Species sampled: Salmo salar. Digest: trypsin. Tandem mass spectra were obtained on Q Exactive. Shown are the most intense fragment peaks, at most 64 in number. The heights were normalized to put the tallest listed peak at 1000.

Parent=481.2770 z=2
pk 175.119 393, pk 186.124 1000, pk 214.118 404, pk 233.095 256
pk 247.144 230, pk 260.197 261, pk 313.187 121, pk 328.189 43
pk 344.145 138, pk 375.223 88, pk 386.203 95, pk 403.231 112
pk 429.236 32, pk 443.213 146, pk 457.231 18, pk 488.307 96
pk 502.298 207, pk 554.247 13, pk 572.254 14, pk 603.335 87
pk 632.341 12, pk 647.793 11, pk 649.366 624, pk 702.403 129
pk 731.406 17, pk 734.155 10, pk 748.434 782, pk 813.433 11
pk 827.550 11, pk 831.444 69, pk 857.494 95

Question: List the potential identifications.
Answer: NVVFVIDR, 99%

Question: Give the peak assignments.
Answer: 175.119 (y1), 186.124 (a2), 214.118 (b2), 247.144 (int VF), 313.187 (b3), 328.189 (int VID), 386.203 (y3-NH3), 403.231 (y3), 502.298 (y4), 632.341 (y5-NH3), 649.366 (y5), 731.406 (y6-NH3), 748.434 (y6)

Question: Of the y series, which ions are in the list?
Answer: y1, y3, y4, y5 and y6.

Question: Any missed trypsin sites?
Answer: Missed sites: 0.

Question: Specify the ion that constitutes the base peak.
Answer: m/z 186.124 represents a2, namely the first 2 residues (NV), charge 1+, minus CO.